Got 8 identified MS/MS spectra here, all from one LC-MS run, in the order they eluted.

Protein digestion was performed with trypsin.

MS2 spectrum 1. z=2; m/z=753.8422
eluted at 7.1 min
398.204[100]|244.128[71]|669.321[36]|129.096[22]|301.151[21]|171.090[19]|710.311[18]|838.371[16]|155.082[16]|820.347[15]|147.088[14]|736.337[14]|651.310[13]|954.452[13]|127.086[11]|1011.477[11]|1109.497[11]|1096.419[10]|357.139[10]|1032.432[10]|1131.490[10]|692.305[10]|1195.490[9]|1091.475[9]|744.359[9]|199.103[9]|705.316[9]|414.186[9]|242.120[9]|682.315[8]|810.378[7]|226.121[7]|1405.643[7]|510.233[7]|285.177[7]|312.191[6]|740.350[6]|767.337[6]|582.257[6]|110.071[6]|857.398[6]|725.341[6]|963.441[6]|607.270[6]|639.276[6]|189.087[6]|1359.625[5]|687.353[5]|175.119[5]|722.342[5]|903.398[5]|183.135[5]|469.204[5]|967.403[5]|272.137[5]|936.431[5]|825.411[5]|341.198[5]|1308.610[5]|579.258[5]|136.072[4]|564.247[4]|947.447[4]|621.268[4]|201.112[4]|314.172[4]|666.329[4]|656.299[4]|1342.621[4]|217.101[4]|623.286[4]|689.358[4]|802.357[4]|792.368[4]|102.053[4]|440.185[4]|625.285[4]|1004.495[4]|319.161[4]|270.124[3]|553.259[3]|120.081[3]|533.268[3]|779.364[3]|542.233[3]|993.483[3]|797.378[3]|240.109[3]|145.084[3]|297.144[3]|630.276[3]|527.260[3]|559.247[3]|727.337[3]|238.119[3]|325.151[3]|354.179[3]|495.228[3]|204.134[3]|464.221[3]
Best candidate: TPIVEM[Oxidation]DGDEQTR, probability 90%
Bond coverage: 7 of 12
Peaks accounted for: [(175.119, "y1"), (533.268, "y4"), (705.316, "y6"), (820.347, "y7"), (1096.419, "y9"), (1195.490, "y10"), (1405.643, "y12"), (312.191, "b3"), (802.357, "b7"), (1131.490, "y10-64"), (669.321, "b6-18")]

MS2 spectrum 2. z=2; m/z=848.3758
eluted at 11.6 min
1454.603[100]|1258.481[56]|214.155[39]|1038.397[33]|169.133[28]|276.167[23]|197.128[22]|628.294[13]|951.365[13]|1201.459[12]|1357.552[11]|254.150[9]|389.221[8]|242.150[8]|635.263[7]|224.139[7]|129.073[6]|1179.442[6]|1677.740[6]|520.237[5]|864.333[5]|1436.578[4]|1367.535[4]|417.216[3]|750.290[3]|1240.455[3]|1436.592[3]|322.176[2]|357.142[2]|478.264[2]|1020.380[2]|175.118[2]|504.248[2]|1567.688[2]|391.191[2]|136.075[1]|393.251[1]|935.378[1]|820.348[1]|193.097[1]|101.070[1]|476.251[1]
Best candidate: QIPVGYSSNDDEDTR, probability 98%
Bond coverage: 14 of 14
Peaks accounted for: [(175.118, "y1"), (276.167, "y2"), (391.191, "y3"), (520.237, "y4"), (635.263, "y5"), (750.290, "y6"), (864.333, "y7"), (951.365, "y8"), (1038.397, "y9"), (1201.459, "y10"), (1258.481, "y11"), (1357.552, "y12"), (1454.603, "y13"), (1567.688, "y14"), (242.150, "b2"), (1020.380, "y9-18"), (1436.592, "y13-18"), (224.139, "b2-18"), (322.176, "b3-17"), (478.264, "b5-17"), (101.070, "a1"), (214.155, "a2"), (169.133, "internal PV-28"), (197.128, "internal PV"), (254.150, "internal PVG"), (417.216, "internal PVGY"), (504.248, "internal PVGYS"), (136.075, "imm. Y")]

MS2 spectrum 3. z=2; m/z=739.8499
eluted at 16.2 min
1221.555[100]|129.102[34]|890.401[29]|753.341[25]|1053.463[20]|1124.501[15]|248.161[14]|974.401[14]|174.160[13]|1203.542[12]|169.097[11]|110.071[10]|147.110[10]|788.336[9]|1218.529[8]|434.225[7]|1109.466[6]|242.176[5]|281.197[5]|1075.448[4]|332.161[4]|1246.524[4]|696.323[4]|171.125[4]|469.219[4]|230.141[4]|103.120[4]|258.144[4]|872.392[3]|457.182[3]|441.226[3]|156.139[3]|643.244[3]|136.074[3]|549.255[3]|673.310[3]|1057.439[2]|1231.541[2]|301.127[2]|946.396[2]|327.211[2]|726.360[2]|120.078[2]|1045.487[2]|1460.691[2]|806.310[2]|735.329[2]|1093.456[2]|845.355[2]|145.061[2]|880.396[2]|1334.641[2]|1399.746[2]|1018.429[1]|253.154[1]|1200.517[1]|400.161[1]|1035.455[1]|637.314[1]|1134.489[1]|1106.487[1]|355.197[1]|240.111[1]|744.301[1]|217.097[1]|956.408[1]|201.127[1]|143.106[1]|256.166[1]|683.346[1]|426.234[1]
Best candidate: SGIPAYHGFDGETK, probability 99%
Bond coverage: 10 of 13
Peaks accounted for: [(248.161, "y2"), (434.225, "y4"), (549.255, "y5"), (696.323, "y6"), (753.341, "y7"), (890.401, "y8"), (1053.463, "y9"), (1124.501, "y10"), (1221.555, "y11"), (1334.641, "y12"), (145.061, "b2"), (258.144, "b3"), (355.197, "b4"), (426.234, "b5"), (726.360, "b7"), (1231.541, "b12"), (129.102, "y1-18"), (735.329, "y7-18"), (872.392, "y8-18"), (1035.455, "y9-18"), (1106.487, "y10-18"), (1203.542, "y11-18"), (169.097, "internal PA"), (301.127, "internal YH"), (332.161, "internal PAY"), (457.182, "internal HGFD"), (469.219, "internal PAYH"), (673.310, "internal PAYHGF"), (110.071, "imm. H"), (120.078, "imm. F"), (136.074, "imm. Y")]

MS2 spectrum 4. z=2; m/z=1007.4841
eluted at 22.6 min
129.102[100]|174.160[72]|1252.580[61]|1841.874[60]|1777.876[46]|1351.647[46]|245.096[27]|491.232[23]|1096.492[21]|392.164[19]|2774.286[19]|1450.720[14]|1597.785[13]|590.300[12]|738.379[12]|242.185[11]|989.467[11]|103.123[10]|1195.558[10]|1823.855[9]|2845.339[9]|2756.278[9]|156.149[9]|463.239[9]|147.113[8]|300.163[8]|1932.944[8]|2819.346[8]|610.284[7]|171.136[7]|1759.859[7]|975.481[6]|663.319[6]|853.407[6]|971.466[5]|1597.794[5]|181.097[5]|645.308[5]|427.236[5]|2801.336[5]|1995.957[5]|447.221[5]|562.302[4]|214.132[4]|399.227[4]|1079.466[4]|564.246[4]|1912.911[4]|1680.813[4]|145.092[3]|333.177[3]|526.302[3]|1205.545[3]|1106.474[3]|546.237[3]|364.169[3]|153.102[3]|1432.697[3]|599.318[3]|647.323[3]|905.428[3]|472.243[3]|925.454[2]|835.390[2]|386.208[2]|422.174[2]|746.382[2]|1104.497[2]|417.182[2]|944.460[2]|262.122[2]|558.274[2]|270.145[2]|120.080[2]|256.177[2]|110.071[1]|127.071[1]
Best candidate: TAPM[Oxidation]FVVGVNEDKYNGEK, probability 99%
Bond coverage: 15 of 17
Peaks accounted for: [(147.113, "y1"), (333.177, "y3"), (447.221, "y4"), (610.284, "y5"), (738.379, "y6"), (853.407, "y7"), (1096.492, "y9"), (1195.558, "y10"), (1252.580, "y11"), (1351.647, "y12"), (1450.720, "y13"), (1597.785, "y14"), (1841.874, "y16"), (1912.911, "y17"), (270.145, "b3"), (417.182, "b4"), (564.246, "b5"), (663.319, "b6"), (129.102, "y1-18"), (835.390, "y7-18"), (1079.466, "y9-17"), (1432.697, "y13-18"), (1680.813, "y15-64"), (1777.876, "y16-64"), (1823.855, "y16-18"), (546.237, "b5-18"), (599.318, "b6-64"), (645.308, "b6-18"), (975.481, "parent-64^2"), (392.164, "internal PM[Oxidation]F"), (491.232, "internal PM[Oxidation]FV"), (590.300, "internal PM[Oxidation]FVV"), (647.323, "internal PM[Oxidation]FVVG"), (120.080, "imm. F")]

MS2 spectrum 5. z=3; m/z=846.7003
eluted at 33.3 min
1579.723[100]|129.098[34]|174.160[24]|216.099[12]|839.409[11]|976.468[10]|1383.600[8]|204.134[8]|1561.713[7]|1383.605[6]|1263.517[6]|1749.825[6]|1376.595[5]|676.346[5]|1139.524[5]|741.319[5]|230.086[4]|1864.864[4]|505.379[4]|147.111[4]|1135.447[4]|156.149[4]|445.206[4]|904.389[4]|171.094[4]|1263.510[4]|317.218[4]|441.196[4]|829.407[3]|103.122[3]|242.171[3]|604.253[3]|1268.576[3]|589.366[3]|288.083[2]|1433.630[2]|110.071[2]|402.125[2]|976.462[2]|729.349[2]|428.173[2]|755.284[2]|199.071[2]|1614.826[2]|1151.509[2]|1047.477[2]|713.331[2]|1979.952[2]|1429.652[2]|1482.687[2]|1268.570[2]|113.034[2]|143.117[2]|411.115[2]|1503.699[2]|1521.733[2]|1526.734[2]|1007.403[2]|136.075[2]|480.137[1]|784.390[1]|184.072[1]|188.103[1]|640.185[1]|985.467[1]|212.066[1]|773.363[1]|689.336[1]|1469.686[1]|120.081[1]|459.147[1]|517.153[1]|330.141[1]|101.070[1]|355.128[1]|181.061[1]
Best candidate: TNNDNDDGIPVDEYHYCQQLGK, probability 99%
Bond coverage: 14 of 21
Peaks accounted for: [(147.111, "y1"), (204.134, "y2"), (317.218, "y3"), (676.346, "y6"), (839.409, "y7"), (976.468, "y8"), (1139.524, "y9"), (1268.570, "y10"), (1383.600, "y11"), (1579.723, "y13"), (1749.825, "y15"), (1864.864, "y16"), (216.099, "b2"), (330.141, "b3"), (1561.713, "y13-18"), (199.071, "b2-17"), (188.103, "a2"), (288.083, "internal DDG"), (402.125, "internal NDDG"), (441.196, "internal PVDE"), (459.147, "internal NDND"), (741.319, "internal PVDEYH"), (101.070, "imm. Q"), (110.071, "imm. H"), (136.075, "imm. Y")]

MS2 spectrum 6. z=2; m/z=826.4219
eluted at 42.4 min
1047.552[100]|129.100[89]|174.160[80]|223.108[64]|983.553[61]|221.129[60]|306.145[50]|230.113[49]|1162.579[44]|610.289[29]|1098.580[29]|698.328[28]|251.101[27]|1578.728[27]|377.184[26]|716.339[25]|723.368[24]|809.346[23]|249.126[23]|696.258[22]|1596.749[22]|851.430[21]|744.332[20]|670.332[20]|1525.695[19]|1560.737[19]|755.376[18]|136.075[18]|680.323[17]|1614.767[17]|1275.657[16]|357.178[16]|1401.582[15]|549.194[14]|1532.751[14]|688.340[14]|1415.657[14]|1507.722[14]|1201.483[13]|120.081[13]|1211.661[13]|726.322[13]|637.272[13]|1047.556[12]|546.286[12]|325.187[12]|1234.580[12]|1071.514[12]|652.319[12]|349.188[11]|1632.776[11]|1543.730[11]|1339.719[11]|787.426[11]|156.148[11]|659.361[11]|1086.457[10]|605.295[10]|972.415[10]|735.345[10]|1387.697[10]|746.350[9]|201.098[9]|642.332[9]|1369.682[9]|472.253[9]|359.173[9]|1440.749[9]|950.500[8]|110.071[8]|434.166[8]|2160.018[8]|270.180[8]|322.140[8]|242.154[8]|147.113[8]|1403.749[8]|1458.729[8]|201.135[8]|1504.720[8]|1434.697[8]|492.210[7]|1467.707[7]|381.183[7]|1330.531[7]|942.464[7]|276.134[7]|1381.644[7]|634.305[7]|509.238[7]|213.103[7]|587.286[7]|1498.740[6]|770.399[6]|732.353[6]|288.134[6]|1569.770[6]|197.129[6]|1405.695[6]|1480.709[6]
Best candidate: TFGALDPVQITQM[Oxidation]SK, probability 99%
Bond coverage: 12 of 14
Peaks accounted for: [(147.113, "y1"), (381.183, "y3"), (509.238, "y4"), (610.289, "y5"), (723.368, "y6"), (851.430, "y7"), (950.500, "y8"), (1047.552, "y9"), (1162.579, "y10"), (1275.657, "y11"), (249.126, "b2"), (306.145, "b3"), (377.184, "b4"), (605.295, "b6"), (492.210, "y4-17"), (546.286, "y5-64"), (983.553, "y9-64"), (1098.580, "y10-64"), (1211.661, "y11-64"), (1339.719, "y13-64"), (288.134, "b3-18"), (359.173, "b4-18"), (472.253, "b5-18"), (587.286, "b6-18"), (221.129, "a2"), (349.188, "a4"), (276.134, "internal FGA"), (325.187, "internal PVQ"), (357.178, "internal GALD"), (120.081, "imm. F")]

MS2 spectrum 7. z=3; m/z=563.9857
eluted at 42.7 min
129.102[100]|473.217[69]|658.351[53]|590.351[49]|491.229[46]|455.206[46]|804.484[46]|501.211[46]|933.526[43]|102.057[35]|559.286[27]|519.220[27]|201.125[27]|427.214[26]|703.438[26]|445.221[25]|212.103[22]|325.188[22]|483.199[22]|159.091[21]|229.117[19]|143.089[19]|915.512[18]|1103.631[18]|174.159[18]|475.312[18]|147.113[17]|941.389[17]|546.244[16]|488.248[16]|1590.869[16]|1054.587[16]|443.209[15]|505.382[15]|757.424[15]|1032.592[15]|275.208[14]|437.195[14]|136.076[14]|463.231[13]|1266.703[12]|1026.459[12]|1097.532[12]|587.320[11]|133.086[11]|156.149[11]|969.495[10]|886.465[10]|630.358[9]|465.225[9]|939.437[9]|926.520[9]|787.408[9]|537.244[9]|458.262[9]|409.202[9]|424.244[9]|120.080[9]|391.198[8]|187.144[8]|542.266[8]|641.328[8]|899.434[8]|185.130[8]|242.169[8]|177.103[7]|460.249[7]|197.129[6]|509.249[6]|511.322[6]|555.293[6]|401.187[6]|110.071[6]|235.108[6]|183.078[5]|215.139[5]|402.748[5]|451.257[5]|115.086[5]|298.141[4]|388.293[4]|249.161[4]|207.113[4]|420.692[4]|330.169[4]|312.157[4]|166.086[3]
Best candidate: VPNLYAVETIDSLKK, probability 99%
Bond coverage: 12 of 14
Peaks accounted for: [(147.113, "y1"), (275.208, "y2"), (388.293, "y3"), (590.351, "y5"), (703.438, "y6"), (804.484, "y7"), (402.748, "y7^2"), (933.526, "y8"), (1032.592, "y9"), (1103.631, "y10"), (1266.703, "y11"), (1590.869, "y14"), (197.129, "b2"), (587.320, "b5"), (658.351, "b6"), (757.424, "b7"), (886.465, "b8"), (129.102, "y1-18"), (915.512, "y8-18"), (458.262, "y8-18^2"), (641.328, "b6-17"), (630.358, "a6"), (312.157, "internal VET-18"), (325.188, "internal PNL"), (330.169, "internal VET"), (391.198, "internal NLY"), (488.248, "internal PNLY"), (559.286, "internal PNLYA"), (136.076, "imm. Y")]

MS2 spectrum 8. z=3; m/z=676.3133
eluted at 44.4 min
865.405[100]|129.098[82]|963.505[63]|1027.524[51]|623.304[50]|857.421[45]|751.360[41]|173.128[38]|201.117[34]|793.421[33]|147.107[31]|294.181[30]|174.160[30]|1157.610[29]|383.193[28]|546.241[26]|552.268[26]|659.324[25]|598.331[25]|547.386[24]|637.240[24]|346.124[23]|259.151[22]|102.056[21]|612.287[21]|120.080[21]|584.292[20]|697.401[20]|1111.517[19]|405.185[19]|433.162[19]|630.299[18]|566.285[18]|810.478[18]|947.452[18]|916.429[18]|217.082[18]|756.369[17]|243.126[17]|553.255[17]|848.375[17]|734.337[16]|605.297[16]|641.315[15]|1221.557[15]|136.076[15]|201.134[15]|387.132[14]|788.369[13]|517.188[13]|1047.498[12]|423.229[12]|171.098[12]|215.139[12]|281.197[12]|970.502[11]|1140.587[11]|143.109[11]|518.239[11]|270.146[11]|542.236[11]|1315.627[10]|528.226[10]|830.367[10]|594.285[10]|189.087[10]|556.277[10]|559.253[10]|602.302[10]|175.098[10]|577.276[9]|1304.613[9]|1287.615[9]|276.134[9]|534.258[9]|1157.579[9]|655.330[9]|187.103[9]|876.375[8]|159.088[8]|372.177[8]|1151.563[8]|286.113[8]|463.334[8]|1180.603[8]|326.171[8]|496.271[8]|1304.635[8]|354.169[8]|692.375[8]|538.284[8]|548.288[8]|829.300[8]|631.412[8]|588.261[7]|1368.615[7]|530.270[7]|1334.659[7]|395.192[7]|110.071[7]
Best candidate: LSSEEIEQM[Oxidation]VNQAEEFK, probability 99%
Bond coverage: 10 of 16
Peaks accounted for: [(294.181, "y2"), (423.229, "y3"), (552.268, "y4"), (623.304, "y5"), (751.360, "y6"), (865.405, "y7"), (1111.517, "y9"), (1368.615, "y11"), (546.241, "b5"), (659.324, "b6"), (788.369, "b7"), (916.429, "b8"), (534.258, "y4-18"), (605.297, "y5-18"), (734.337, "y6-17"), (848.375, "y7-17"), (947.452, "y8-17"), (1221.557, "y10-18"), (1304.613, "y11-64"), (270.146, "b3-18"), (528.226, "b5-18"), (641.315, "b6-18"), (173.128, "a2"), (346.124, "internal SEE"), (354.169, "internal EEI-18"), (372.177, "internal EEI"), (102.056, "imm. E"), (120.080, "imm. F")]